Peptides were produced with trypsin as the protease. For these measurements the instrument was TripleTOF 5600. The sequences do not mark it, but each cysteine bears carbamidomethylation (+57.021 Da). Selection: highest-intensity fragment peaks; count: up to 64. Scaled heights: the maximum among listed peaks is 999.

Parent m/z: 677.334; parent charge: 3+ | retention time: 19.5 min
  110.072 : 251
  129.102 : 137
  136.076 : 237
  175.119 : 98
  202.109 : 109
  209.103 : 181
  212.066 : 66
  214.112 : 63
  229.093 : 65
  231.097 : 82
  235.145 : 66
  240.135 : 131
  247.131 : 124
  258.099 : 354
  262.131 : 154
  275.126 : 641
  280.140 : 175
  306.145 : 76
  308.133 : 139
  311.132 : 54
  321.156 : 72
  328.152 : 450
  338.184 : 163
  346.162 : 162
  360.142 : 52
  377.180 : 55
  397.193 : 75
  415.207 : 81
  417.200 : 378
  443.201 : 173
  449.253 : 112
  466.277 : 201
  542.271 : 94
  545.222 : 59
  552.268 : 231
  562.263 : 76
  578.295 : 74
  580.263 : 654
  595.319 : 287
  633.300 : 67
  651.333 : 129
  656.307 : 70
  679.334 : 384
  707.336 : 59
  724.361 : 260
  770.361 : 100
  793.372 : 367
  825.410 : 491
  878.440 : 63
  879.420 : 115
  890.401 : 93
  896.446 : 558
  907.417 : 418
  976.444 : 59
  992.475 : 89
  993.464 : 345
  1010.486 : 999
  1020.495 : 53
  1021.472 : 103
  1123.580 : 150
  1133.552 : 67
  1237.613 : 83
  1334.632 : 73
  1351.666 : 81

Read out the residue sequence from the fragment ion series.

Precursor: m/z 677.334; charge: 3+; neutral mass: 2028.980 Da.

We read the y series from the C-terminus, starting from water plus a proton (19.018):
y1 175.119: +156.101 = R
y2 338.184: +163.065 = Y
y3 466.277: +128.093 = K
y4 595.319: +129.042 = E
y5 724.361: +129.042 = E
y6 825.410: +101.049 = T
y7 896.446: +71.036 = A
y8 1010.486: +114.040 = N
y9 1123.580: +113.094 = L/I
y10 1237.613: +114.033 = N
y11 1351.666: +114.053 = N
Interval from the last y ion to the full peptide (MH+): 678.32 = a gap of unknown composition

The b series goes from the N-terminus, and its starting value is a proton (1.007):
b2 275.126: +274.119 = a gap consistent with H + H
b3 346.162: +71.036 = A
b4 417.200: +71.038 = A
b5 580.263: +163.063 = Y
b6 679.334: +99.071 = V
b7 793.372: +114.038 = N
b8 907.417: +114.045 = N
b9 1020.495: +113.078 = L/I

That gives (274.119 Da)AAYVNNLNATEEKYR; these steps do not settle the rest. Each L may be isoleucine.

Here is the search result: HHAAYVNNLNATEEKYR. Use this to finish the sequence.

- HH: calculated 274.118, observed 274.119
Its calculated mass is 2028.977 Da, and the precursor gives 2028.980.

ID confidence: secure, 99%
Labelled peaks: immonium H = 110.072; immonium Y = 136.076; y1 = 175.119; b4²⁺ = 209.103; internal NN = 229.093; internal TE = 231.097; a2 = 247.131; b2 = 275.126; internal HAA = 280.140; internal AAY = 306.145; y2-NH3 = 321.156; b3-H2O = 328.152; y2 = 338.184; b3 = 346.162; internal TEE = 360.142; internal YVN = 377.180; b7²⁺ = 397.193; b4 = 417.200; internal HAAY = 443.201; y3-NH3 = 449.253; y3 = 466.277; a5 = 552.268; y4-NH3 = 578.295; b5 = 580.263; y4 = 595.319; a6 = 651.333; b6 = 679.334; y5-NH3 = 707.336; y5 = 724.361; b7 = 793.372; y6 = 825.410; y15²⁺ = 878.440; y7-NH3 = 879.420; b8-NH3 = 890.401; y7 = 896.446; b8 = 907.417; y8-H2O = 992.475; y8-NH3 = 993.464; y8 = 1010.486; b9 = 1020.495; y9 = 1123.580; y10 = 1237.613; y11-NH3 = 1334.632; y11 = 1351.666